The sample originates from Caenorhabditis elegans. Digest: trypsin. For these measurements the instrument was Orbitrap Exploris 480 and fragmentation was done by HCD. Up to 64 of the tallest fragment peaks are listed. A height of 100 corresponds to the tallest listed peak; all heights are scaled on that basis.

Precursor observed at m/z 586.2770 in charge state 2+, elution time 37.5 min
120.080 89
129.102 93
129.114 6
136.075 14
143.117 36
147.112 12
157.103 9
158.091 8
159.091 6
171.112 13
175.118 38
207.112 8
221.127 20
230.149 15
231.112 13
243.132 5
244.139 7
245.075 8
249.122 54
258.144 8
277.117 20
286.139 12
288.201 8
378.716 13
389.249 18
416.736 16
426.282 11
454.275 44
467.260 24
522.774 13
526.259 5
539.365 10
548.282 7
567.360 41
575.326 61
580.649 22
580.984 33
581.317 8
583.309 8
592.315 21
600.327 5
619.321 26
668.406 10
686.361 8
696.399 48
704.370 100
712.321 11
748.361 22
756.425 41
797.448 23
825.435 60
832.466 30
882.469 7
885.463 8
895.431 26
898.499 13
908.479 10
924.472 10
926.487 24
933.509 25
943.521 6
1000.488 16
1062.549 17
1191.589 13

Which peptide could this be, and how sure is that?
EFFEAC[Carbamidomethyl]LQK (99%)

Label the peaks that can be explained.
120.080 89 F immonium
129.102 93 y1-18
129.114 6 none
136.075 14 none
143.117 36 none
147.112 12 y1
157.103 9 none
158.091 8 none
159.091 6 none
171.112 13 none
175.118 38 none
207.112 8 none
221.127 20 none
230.149 15 none
231.112 13 none
243.132 5 none
244.139 7 none
245.075 8 none
249.122 54 a2
258.144 8 y2-17
277.117 20 b2
286.139 12 none
288.201 8 none
378.716 13 none
389.249 18 none
416.736 16 none
426.282 11 none
454.275 44 none
467.260 24 none
522.774 13 none
526.259 5 none
539.365 10 none
548.282 7 y4
567.360 41 none
575.326 61 none
580.649 22 none
580.984 33 none
581.317 8 none
583.309 8 none
592.315 21 none
600.327 5 none
619.321 26 y5
668.406 10 none
686.361 8 none
696.399 48 none
704.370 100 none
712.321 11 none
748.361 22 y6
756.425 41 none
797.448 23 none
825.435 60 none
832.466 30 none
882.469 7 none
885.463 8 none
895.431 26 y7
898.499 13 none
908.479 10 none
924.472 10 none
926.487 24 none
933.509 25 none
943.521 6 none
1000.488 16 none
1062.549 17 none
1191.589 13 none

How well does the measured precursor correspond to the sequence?
Error +1.3 ppm vs. calculated m/z 586.2762.

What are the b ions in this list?
b2.

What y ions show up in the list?
y1, y4, y5, y6 and y7.

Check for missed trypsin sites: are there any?
There are none.